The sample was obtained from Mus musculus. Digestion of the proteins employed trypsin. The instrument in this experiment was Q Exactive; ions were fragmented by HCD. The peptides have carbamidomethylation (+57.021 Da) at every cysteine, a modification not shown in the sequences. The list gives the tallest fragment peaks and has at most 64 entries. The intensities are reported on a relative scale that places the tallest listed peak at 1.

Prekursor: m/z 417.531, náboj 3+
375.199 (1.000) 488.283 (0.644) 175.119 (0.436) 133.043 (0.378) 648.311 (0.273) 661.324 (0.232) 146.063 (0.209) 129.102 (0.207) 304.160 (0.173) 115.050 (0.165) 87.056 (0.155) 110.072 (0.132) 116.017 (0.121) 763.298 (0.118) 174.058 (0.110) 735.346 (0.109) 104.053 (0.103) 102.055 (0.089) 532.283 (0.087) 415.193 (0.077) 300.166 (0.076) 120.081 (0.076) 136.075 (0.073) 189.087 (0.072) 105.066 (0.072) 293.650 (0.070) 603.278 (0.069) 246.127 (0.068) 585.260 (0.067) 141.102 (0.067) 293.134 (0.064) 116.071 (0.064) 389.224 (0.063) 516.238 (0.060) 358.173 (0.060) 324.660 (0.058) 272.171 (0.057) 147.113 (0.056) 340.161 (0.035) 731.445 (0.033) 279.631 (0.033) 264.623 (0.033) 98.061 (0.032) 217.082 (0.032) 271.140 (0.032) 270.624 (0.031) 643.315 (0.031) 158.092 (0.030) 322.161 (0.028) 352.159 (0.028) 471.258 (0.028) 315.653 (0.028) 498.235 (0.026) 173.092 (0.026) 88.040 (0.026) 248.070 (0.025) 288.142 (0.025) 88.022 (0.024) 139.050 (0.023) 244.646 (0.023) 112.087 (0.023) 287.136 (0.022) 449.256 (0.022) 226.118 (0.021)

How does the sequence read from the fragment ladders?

For precursor m/z 417.531 and charge 3+: neutral mass 1249.571 Da.

y ladder as read from the C-terminus, with water plus a proton (19.018) as the base:
y1 175.119: +156.101 = R
y2 304.160: +129.041 = E
y3 375.199: +71.039 = A
y4 488.283: +113.084 = L/I
y5 648.311: +160.028 = C(+57.02)
y6 735.346: +87.035 = S
The gap from the last y ion to the whole peptide (MH+) is 515.23, which corresponds to a gap that this step does not resolve

b series read N-terminus first; origin at a proton (1.007):
b2 300.166: +299.159 = a gap that could be L/I + W
b3 415.193: +115.027 = D
b4 516.238: +101.045 = T
b5 603.278: +87.040 = S
b6 763.298: +160.020 = C(+57.02)

These steps get as far as <gap 299.159>DTSCLAER, leaving the gaps open. Each L may be isoleucine.

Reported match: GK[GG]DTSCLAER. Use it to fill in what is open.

Gap 299.159 -> GK[GG] (299.159)
Whole peptide: calculated 1249.572 Da, measured 1249.571.

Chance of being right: 0.99
Annotation: 375.199: y3, 488.283: y4, 175.119: y1, 133.043: C(cam) immonium, 648.311: y5, 304.160: y2, 763.298: b6, 735.346: y6, 102.055: E immonium, 415.193: b3, 300.166: b2, 189.087: internal TS, 603.278: b5, 585.260: b5-H2O, 293.134: b5-H2O 2+, 516.238: b4, 358.173: y3-NH3, 324.660: y5 2+, 272.171: a2, 217.082: internal DT, 158.092: y1-NH3, 471.258: y4-NH3, 315.653: y5-H2O 2+, 498.235: b4-H2O, 88.040: D immonium, 248.070: internal SC, 244.646: y4 2+, 112.087: R-NH3 immonium, 287.136: y2-NH3